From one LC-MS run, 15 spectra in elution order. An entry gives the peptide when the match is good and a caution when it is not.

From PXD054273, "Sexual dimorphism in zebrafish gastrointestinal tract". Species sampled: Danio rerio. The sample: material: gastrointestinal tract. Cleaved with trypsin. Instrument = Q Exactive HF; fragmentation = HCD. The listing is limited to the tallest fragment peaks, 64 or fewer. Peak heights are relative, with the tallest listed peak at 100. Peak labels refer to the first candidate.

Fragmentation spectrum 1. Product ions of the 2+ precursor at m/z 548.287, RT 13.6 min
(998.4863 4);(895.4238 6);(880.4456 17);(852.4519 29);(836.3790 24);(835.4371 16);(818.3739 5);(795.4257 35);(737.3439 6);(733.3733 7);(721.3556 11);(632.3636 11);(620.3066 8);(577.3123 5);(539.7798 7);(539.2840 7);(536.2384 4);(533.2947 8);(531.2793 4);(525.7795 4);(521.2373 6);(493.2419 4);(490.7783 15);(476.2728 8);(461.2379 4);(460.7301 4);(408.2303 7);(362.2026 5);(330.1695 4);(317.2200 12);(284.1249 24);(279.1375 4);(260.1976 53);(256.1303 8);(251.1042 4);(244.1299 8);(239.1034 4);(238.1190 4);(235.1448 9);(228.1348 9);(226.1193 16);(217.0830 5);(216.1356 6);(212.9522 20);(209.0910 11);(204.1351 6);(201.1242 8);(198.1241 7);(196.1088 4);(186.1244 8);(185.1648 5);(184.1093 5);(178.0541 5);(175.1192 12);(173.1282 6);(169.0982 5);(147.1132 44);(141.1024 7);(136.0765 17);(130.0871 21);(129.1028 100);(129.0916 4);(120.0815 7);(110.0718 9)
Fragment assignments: -
Candidates, best first: not identified
Measured neutral mass: 1094.559 Da

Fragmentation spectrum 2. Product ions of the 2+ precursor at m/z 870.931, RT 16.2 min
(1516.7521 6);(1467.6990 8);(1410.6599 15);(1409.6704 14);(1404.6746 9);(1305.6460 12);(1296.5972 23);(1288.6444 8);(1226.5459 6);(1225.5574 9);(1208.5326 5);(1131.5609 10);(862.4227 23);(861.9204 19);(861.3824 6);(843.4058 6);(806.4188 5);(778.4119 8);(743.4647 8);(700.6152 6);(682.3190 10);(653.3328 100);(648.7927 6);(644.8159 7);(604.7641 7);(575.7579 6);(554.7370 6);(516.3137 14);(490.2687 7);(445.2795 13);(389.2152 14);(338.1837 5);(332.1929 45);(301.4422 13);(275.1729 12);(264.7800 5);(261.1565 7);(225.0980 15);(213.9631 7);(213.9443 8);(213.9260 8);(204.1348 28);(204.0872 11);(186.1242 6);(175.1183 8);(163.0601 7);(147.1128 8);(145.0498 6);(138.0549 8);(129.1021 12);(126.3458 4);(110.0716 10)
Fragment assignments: y1 +K (147.1128), y2 +G (204.1348), y3 +A (275.1729), y4 +G (332.1929), y5 +I (445.2795), y6 +A (516.3137), y15 (1516.7521), b2 +HS (225.0980), b3 +L (338.1837), b6 +SQE (682.3190), b11 (1225.5574), b12 +A (1296.5972), b12++ (648.7927), b13 +I (1409.6704), y1-H2O (129.1021), y2-H2O (186.1242), b10-H2O++ (554.7370), b11-NH3 (1208.5326), b11-NH3++ (604.7641), precursor-H2O++ (861.9204), precursor-NH3++ (862.4227), Imm-H (110.0716)
Candidates, best first:
- HSLSQEE[Carbamidomethyl]NGSVAIGAGK	65%
Measured neutral mass: 1739.847 Da

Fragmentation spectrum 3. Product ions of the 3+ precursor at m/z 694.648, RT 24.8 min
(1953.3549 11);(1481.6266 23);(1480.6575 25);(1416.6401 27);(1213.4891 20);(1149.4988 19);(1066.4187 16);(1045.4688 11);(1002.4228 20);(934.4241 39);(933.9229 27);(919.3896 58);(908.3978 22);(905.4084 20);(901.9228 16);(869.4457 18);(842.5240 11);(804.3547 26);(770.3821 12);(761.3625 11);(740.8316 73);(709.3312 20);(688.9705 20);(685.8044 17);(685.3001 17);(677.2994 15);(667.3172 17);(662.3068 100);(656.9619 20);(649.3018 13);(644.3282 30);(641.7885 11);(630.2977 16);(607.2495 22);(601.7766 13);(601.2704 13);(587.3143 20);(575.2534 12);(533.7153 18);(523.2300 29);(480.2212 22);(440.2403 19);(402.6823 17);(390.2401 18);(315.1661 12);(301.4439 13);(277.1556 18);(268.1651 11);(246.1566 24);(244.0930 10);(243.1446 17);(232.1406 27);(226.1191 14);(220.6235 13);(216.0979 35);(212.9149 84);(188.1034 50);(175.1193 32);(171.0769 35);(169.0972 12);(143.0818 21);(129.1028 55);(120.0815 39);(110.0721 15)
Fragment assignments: y1 +R (175.1193), y2 +A (246.1566), y3 +H[Carbamidomethyl] (440.2403), y3++ (220.6235), y4 +F (587.3143), y5 +G (644.3282), y6 +C[Carbamidomethyl] (804.3547), y6++ (402.6823), y7 +D (919.3896), y8 +M[Oxidation] (1066.4187), y8++ (533.7153), y9 +F (1213.4891), y9++ (607.2495), y12 +PAV (1480.6575), y12++ (740.8316), y15++ +SNK (905.4084), y16++ +G (933.9229), b2 +NT (216.0979), b8 (770.3821), b9 +V (869.4457), y8-CH4SO (1002.4228), y9-CH4SO (1149.4988), y9-CH4SO++ (575.2534), y16-CH4SO++ (901.9228), a2 (188.1034), precursor-NH3+++ (688.9705), PA internal (169.0972), NK internal (243.1446), PAV internal (268.1651), PAVFM[Oxidation]D internal (677.2994), Imm-H (110.0721), Imm-F (120.0815), y16++ isotope (934.4241)
Candidates, best first:
- NTGSNKPAVFM[Oxidation]DC[Carbamidomethyl]GFH[Carbamidomethyl]AR	90%
Calculated mass: 2080.9207 Da
Protein's organism: Danio rerio
Measured neutral mass: 2080.922 Da
Residues whose order the peaks leave open: N1-T2, S4-K6, P7-A8

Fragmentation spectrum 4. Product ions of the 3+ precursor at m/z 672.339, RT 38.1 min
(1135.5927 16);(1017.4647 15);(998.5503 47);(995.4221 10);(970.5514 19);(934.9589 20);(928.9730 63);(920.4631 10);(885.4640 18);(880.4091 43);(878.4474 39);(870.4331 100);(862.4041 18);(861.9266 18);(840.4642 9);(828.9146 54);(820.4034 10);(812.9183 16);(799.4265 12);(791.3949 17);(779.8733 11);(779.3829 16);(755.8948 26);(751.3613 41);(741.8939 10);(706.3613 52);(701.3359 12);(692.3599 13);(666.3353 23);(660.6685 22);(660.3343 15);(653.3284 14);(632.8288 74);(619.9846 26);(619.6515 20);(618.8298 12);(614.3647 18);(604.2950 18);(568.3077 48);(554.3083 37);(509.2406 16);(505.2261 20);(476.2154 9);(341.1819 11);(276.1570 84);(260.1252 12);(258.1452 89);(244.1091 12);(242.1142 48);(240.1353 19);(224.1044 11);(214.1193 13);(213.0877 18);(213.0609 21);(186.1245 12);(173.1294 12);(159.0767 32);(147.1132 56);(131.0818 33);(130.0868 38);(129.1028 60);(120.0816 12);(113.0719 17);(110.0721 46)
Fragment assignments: -
Candidates, best first: no confident match
Measured neutral mass: 2013.995 Da

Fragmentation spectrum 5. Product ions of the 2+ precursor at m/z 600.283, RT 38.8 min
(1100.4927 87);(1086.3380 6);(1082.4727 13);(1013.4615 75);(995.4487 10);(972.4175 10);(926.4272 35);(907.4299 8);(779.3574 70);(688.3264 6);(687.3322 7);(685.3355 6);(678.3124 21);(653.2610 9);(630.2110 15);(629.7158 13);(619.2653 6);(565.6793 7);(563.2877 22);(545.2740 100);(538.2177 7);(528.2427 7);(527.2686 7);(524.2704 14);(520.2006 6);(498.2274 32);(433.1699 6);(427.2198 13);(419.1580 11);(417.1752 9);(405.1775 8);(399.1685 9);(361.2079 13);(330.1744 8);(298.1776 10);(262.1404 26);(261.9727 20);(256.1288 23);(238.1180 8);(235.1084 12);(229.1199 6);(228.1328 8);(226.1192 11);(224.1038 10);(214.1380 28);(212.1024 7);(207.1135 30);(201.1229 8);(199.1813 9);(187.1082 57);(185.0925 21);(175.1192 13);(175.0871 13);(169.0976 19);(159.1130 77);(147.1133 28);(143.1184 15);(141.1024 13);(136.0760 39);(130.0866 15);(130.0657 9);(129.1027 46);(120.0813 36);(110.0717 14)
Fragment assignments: y1 +K (147.1133), y2 +D (262.1404), y3 +V (361.2079), y4 +W[Oxidation] (563.2877), y5 +D (678.3124), y6 +T (779.3574), y7 +F (926.4272), y8 +S (1013.4615), y9 +S (1100.4927), b2 +VS (187.1082), y1-H2O (129.1027), y1-NH3 (130.0866), y4-H2O (545.2740), y8-H2O (995.4487), y8-H2O++ (498.2274), y9-H2O (1082.4727), b2-H2O (169.0976), b3-H2O (256.1288), a2 (159.1130), SF-CO internal (207.1135), SF internal (235.1084), DW[Oxidation]V internal (417.1752), TDW[Oxidation] internal (419.1580), Imm-F (120.0813)
Candidates, best first:
- VSSFTDW[Oxidation]VDK	90%
Calculated mass: 1198.5506 Da
Protein's organism: Danio rerio
Measured neutral mass: 1198.551 Da
Residues whose order the peaks leave open: none

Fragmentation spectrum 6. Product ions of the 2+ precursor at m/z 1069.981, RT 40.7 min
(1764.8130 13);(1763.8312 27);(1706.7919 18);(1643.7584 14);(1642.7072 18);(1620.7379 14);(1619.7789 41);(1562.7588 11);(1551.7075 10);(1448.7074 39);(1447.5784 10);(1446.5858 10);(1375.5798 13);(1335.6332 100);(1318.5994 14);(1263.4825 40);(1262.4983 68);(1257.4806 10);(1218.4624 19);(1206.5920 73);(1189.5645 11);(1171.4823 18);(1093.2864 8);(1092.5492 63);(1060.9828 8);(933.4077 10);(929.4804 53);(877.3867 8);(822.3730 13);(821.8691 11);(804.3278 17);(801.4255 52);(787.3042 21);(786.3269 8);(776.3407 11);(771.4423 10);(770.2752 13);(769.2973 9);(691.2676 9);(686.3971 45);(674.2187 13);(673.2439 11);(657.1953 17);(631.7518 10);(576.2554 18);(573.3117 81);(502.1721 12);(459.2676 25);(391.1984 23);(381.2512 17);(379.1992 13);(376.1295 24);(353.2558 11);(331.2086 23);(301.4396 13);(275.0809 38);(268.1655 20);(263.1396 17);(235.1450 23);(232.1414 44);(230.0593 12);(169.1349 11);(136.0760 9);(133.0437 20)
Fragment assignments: -
Candidates, best first: not identified
Measured neutral mass: 2137.947 Da

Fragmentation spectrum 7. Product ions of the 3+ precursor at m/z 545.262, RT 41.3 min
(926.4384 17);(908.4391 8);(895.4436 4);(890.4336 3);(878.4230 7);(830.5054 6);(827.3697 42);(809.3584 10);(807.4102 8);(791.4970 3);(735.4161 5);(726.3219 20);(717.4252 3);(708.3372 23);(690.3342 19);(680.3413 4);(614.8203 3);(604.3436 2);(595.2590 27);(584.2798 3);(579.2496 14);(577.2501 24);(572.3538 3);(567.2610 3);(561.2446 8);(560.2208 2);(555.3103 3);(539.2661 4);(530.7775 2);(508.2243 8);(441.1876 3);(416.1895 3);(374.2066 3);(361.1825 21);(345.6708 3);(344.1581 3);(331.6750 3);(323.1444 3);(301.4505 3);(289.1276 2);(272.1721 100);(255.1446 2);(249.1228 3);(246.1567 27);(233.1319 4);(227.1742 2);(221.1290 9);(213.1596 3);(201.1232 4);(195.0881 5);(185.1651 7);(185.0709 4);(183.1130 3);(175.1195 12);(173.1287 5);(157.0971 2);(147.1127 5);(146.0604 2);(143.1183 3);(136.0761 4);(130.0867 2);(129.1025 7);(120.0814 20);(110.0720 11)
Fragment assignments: y1 +R (175.1195), y2 +A (246.1567), y3 +D (361.1825), y4 +W[Dioxidation] (579.2496), y5 +F (726.3219), y6 +T (827.3697), y7 +V (926.4384), b2 +GH (195.0881), b4 +GA (323.1444), b7 +GGA (508.2243), b8 +S (595.2590), b9 +I (708.3372), b10 +V (807.4102), y3-NH3 (344.1581), y4-H2O (561.2446), y6-H2O (809.3584), y7-H2O (908.4391), b8-H2O (577.2501), b8-H2O++ (289.1276), b9-H2O (690.3342), b9-H2O++ (345.6708), a8 (567.2610), precursor-H2O+++ (539.2661), SI-CO internal (173.1287), SI-H2O internal (183.1130), IV-CO internal (185.1651), SI internal (201.1232), IV internal (213.1596), TF-CO internal (221.1290), TF internal (249.1228), Imm-H (110.0720), Imm-F (120.0814)
Candidates, best first:
- GHGAGGASIVTFW[Dioxidation]DAR	90%
Calculated mass: 1632.7645 Da
Protein's organism: Danio rerio
Measured neutral mass: 1632.764 Da
Residues whose order the peaks leave open: G1-H2, G3-A4, G5-A7

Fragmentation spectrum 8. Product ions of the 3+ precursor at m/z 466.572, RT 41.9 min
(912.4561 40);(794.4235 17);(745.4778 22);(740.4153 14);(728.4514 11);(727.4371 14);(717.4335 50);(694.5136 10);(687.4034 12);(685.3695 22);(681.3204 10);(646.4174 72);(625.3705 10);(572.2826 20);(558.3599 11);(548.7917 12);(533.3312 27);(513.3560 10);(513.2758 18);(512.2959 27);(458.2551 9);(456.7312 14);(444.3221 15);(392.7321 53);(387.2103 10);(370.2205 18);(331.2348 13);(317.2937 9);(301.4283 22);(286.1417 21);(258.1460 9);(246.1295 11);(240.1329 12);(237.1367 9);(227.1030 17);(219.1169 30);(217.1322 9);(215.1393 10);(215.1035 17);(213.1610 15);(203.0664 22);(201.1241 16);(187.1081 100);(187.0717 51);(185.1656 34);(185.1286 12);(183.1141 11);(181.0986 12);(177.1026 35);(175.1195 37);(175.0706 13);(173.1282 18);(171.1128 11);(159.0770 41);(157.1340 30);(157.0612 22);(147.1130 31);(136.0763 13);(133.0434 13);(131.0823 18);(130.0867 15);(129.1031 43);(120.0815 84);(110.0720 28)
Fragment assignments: y1 +R (175.1195), y4 +SLH (512.2959), y6 +DI (740.4153), y7 +D[Carbamidomethyl] (912.4561), y7++ (456.7312), y8++ +I (513.2758), y9++ +A (548.7917), b2 +SD (203.0664), a2 (175.0706), Imm-H (110.0720)
Candidates, best first:
- SDVAID[Carbamidomethyl]DISLHR	65%
- SDVAIDD[Carbamidomethyl]ISLHR	5%
Positional isomers that this scan does not fully resolve.
Measured neutral mass: 1396.694 Da

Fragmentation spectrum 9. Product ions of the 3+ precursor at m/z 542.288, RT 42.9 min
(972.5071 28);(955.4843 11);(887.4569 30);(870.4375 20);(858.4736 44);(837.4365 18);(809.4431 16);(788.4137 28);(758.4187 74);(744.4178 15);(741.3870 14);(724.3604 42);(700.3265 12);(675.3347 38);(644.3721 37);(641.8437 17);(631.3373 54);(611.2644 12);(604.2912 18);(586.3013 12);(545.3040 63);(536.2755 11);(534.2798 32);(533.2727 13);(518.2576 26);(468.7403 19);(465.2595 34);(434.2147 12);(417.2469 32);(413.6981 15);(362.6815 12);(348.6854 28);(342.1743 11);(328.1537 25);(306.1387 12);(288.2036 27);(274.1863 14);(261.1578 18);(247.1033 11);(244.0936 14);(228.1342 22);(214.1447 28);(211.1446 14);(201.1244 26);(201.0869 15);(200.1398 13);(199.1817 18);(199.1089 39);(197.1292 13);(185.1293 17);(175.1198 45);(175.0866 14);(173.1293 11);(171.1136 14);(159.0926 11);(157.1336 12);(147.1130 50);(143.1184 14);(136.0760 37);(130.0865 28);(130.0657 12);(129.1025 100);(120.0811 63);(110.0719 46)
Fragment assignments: y1 +K (147.1130), y2 +N (261.1578), y5 +LDD (604.2912), y6 +A (675.3347), y7 +I (788.4137), b5 (611.2644), b5++ (306.1387), b6 +L (724.3604), b6++ (362.6815), b7 +I (837.4365), y1-H2O (129.1025), y1-NH3 (130.0865), a7 (809.4431), precursor-H2O+++ (536.2755), Imm-H (110.0719)
Candidates, best first:
- RHP[Oxidation]M[Oxidation]GLIIALDDNK	65%
- RH[Oxidation]PM[Oxidation]GLIIALDDNK	5%
Positional isomers that this scan does not fully resolve.
Measured neutral mass: 1623.842 Da

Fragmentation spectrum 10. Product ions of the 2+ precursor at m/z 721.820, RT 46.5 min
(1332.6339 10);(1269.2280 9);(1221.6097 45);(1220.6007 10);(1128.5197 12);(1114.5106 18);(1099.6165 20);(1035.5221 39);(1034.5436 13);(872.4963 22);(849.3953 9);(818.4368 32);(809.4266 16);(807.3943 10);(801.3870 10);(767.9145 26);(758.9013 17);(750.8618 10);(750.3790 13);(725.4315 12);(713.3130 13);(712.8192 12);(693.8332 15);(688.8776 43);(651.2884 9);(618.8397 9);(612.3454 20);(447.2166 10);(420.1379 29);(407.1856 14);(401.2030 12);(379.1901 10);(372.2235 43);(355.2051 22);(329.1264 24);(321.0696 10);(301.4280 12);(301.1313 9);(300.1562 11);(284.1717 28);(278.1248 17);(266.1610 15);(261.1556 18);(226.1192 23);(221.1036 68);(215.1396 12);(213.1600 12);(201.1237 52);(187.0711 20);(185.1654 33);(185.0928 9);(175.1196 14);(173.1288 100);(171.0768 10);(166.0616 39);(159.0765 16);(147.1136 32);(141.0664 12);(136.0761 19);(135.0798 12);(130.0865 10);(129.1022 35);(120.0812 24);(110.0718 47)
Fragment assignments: y1 +K (147.1136), y2 +N (261.1556), y4 +AD (447.2166), y7 +FNV (807.3943), y10 +SGY (1114.5106), b1 +[Formyl]-H (166.0616), b2 +Y (329.1264), y1-H2O (129.1022), y1-NH3 (130.0865), a2 (301.1313), precursor-H2O++ (712.8192), precursor-NH3++ (713.3130), Imm-H (110.0718), Imm-F (120.0812), Imm-Y (136.0761)
Candidates, best first:
- [Formyl]-HYSGYFNVADNK	70%
Measured neutral mass: 1441.625 Da

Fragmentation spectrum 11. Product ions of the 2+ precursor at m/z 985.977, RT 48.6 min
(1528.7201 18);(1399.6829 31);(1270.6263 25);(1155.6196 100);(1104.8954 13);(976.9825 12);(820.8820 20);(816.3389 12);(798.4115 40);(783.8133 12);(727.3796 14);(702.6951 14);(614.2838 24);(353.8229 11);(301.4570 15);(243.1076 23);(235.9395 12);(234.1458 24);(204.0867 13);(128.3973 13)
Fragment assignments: y2 +SK (234.1458), y5 +H[Carbamidomethyl]AD (614.2838), y6 +I (727.3796), y7 +A (798.4115), y10 +PFI (1155.6196), y11 +D (1270.6263), y12 +E (1399.6829), y13 +E (1528.7201), b7 (816.3389), precursor-H2O++ (976.9825), NQ internal (243.1076)
Candidates, best first:
- ISNQEEDPFIAIH[Carbamidomethyl]ADSK	50%
- ISNQEEDPFIAIHAD[Carbamidomethyl]SK	25%
Positional isomers that this scan does not fully resolve.
Measured neutral mass: 1969.939 Da

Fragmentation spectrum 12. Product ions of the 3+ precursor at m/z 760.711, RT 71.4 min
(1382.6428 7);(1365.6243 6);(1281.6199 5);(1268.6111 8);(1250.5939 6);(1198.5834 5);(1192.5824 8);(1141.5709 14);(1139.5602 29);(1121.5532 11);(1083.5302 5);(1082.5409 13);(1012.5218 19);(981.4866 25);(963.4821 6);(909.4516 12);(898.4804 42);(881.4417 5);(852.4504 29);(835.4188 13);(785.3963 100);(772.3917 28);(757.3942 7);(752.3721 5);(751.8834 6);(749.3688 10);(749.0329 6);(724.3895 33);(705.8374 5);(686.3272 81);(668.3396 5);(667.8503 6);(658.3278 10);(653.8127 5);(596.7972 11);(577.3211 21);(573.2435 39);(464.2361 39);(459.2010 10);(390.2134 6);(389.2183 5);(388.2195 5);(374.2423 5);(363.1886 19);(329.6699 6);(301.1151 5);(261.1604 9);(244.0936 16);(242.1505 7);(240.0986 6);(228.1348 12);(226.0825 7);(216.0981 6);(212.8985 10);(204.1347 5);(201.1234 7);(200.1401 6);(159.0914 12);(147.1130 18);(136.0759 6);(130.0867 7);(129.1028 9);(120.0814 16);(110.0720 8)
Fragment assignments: y1 +K (147.1130), y3 +SE (363.1886), y4 +T (464.2361), y5 +I (577.3211), y6 +F (724.3895), y7 +Q (852.4504), y8 +E (981.4866), y9 +T (1082.5409), y10 +G (1139.5602), y11 +E (1268.6111), y12 +N (1382.6428), b4 (459.2010), b5 +N (573.2435), b6 +I (686.3272), b7 +V (785.3963), b8 +I (898.4804), b9 +N (1012.5218), b10 +E (1141.5709), b11 +G (1198.5834), y1-H2O (129.1028), y1-NH3 (130.0867), y7-NH3 (835.4188), y8-H2O (963.4821), y10-H2O (1121.5532), y11-H2O (1250.5939), y12-NH3 (1365.6243), b8-NH3 (881.4417), b12-H2O (1281.6199), b13-H2O++ (705.8374), a6 (658.3278), a7 (757.3942), NI-CO internal (200.1401), NE-CO internal (216.0981), NE-H2O internal (226.0825), NI internal (228.1348), NE internal (244.0936), FI internal (261.1604), NEG internal (301.1151), QFI internal (389.2183), Imm-H (110.0720), Imm-F (120.0814)
Candidates, best first:
- LGEHNIVINEGTEQFITSEK, carrying a sodium ion in place of a proton (+21.982 Da) at an undetermined site	90%
Measured neutral mass: 2279.111 Da

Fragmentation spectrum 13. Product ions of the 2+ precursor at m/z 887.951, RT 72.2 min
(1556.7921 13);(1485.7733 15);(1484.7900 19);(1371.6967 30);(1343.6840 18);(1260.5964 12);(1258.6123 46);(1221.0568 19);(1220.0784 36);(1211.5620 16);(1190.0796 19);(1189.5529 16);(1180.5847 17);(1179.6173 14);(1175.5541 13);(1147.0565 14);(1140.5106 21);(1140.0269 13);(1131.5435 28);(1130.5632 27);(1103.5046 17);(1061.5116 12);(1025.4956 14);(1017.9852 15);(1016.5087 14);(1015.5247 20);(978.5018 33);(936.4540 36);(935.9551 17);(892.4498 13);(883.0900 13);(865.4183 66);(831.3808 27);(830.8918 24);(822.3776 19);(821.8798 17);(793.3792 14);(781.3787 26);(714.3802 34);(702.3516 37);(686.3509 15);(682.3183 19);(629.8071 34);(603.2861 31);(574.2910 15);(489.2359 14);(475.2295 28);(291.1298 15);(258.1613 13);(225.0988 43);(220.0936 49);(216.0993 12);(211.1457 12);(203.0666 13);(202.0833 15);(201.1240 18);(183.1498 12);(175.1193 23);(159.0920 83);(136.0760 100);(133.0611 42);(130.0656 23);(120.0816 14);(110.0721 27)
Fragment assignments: y1 +N (133.0611), y2 +S (220.0936), y3 +A (291.1298), b2 +VT (201.1240), b6 (714.3802), b8 +W[Oxidation]V (1015.5247), b10 +DQ (1258.6123), b10++ (629.8071), b11 +I (1371.6967), b11++ (686.3509), b12 +L (1484.7900), y2-H2O (202.0833), y2-NH3 (203.0666), Imm-W (159.0920)
Candidates, best first:
- VTELRDW[Oxidation]VDQILASN	75%
Measured neutral mass: 1773.887 Da

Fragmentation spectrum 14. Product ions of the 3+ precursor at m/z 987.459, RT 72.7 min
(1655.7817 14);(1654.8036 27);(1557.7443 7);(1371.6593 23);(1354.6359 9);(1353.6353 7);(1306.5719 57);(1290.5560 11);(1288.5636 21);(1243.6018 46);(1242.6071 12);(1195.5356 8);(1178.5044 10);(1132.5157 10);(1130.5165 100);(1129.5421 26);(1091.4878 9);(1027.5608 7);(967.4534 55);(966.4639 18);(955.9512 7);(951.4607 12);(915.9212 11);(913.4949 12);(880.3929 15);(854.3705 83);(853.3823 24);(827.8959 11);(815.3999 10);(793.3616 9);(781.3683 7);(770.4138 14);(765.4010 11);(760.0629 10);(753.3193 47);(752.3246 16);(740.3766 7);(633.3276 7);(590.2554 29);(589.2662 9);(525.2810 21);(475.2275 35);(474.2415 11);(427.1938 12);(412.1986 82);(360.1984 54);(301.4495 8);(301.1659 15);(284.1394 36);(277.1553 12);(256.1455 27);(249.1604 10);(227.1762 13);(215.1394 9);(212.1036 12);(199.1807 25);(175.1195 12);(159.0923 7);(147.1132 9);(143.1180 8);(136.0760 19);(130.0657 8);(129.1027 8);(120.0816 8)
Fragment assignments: y1 +R (175.1195), y3 +GQ (360.1984), y4 +N[Deamidated] (475.2275), y5 +D (590.2554), y6 +Y (753.3193), y7 +T (854.3705), y8 +L (967.4534), y9 +Y (1130.5165), y10 +I (1243.6018), y11 +Q (1371.6593), y12 +W (1557.7443), y13 +P (1654.8036), y13++ (827.8959), b2 +II (227.1762), b6 (633.3276), b7 +C[Carbamidomethyl] (793.3616), b8 +S (880.3929), b10 +PN (1091.4878), b12 +SQ (1306.5719), y11-NH3 (1354.6359), b12-H2O (1288.5636), a2 (199.1807), PN internal (212.1036), LT internal (215.1394), IY-CO internal (249.1604), PW-CO internal (256.1455), IY internal (277.1553), PW internal (284.1394), QPW internal (412.1986), PNSQ internal (427.1938), PWQI internal (525.2810), Imm-Y (136.0760), Imm-W (159.0923)
Candidates, best first:
- IIGGYEC[Carbamidomethyl]SPNSQPWQIYLTYDN[Deamidated]GQR	99%
Calculated mass: 2959.3447 Da
Measured neutral mass: 2959.355 Da
Residues whose order the peaks leave open: G3-E6, P9-N10, S11-Q12, G23-Q24

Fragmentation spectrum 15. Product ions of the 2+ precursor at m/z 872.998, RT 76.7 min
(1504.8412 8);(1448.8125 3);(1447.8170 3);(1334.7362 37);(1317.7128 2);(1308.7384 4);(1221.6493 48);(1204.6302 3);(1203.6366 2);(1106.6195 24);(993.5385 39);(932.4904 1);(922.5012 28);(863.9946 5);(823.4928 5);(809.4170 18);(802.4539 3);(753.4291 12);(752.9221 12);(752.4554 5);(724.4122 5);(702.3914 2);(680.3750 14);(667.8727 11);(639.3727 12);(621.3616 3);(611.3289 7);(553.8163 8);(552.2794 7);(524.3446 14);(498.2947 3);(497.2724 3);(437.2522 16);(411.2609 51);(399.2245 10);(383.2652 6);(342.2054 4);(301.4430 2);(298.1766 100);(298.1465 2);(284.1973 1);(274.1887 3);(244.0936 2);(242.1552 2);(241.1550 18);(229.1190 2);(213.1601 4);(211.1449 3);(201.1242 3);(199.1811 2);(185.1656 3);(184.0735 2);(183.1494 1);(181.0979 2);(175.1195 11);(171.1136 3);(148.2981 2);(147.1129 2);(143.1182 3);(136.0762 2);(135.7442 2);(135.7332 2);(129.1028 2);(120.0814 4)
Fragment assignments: y1 +R (175.1195), y2 +V (274.1887), y3 +Y (437.2522), y4 +D (552.2794), y5 +K (680.3750), y6 +E (809.4170), y7 +L (922.5012), y8 +A (993.5385), y8++ (497.2724), y9 +L (1106.6195), y9++ (553.8163), y10 +D (1221.6493), y10++ (611.3289), y11 +L (1334.7362), y11++ (667.8727), y12 +L (1447.8170), y12++ (724.4122), y13 +G (1504.8412), y13++ (752.9221), y14++ +V (802.4539), b2 +[Formyl]-LV (241.1550), b3 +G (298.1766), b4 +L (411.2609), b5 +L (524.3446), b6 +D (639.3727), b7 +L (752.4554), b8 +A (823.4928), b12 (1308.7384), y10-H2O (1203.6366), y10-NH3 (1204.6302), y11-NH3 (1317.7128), b6-H2O (621.3616), a2 (213.1601), a4 (383.2652), precursor-H2O++ (863.9946), GL-CO internal (143.1182), GL internal (171.1136), LD-CO internal (201.1242), LD internal (229.1190), GLL internal (284.1973), LLD internal (342.2054), GLLD internal (399.2245), Imm-Y (136.0762), y13++ isotope (753.4291), y12 isotope (1448.8125)
Candidates, best first:
- [Formyl]-LVGLLDLALEKDYVR	90%
Calculated mass: 1743.9771 Da
Protein's organism: Danio rerio
Measured neutral mass: 1743.981 Da
Residues whose order the peaks leave open: none